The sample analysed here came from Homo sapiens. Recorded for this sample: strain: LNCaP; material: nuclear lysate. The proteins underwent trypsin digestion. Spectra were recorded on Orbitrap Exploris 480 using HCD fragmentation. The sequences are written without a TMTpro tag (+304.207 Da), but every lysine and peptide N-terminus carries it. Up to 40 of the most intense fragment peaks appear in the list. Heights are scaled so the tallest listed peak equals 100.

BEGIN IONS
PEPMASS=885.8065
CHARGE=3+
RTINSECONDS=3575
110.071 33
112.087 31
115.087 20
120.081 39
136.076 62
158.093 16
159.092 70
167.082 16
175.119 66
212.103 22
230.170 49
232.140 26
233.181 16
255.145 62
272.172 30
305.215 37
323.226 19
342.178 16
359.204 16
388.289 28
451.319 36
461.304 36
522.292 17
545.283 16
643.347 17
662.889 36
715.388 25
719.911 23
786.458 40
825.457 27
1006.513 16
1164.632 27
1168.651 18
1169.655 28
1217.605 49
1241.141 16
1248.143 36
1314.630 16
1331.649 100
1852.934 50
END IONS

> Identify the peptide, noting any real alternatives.
- GVWRPPLVDNPNYQGIWSPR (99%)

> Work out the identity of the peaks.
175.119  y1 +R
272.172  y2 +P
359.204  y3 +S
545.283  y4 +W
715.388  y6 +GI
1006.513  y8 +YQ
1217.605  y10 +PN
1331.649  y11 +N
1852.934  y16
461.304  b2 +GV
662.889  b9++
719.911  b10++ +N
825.457  b12++ +PN
158.093  y1-NH3
255.145  y2-NH3
342.178  y3-NH3
1314.630  y11-NH3
786.458  b4-NH3
212.103  internal NP
522.292  internal PPLVD
112.087  immonium R-NH3
136.076  immonium Y
159.092  immonium W
305.215  tag ion

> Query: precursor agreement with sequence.
The theoretical value, m/z 885.8087, yields a relative error of -2.5 ppm.

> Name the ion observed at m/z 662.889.
For m/z 662.889, the assignment is b9++: the first 9 residues (GVWRPPLVD), charge 2+.

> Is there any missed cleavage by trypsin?
No missed sites.

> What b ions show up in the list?
b2, b9, b10 and b12.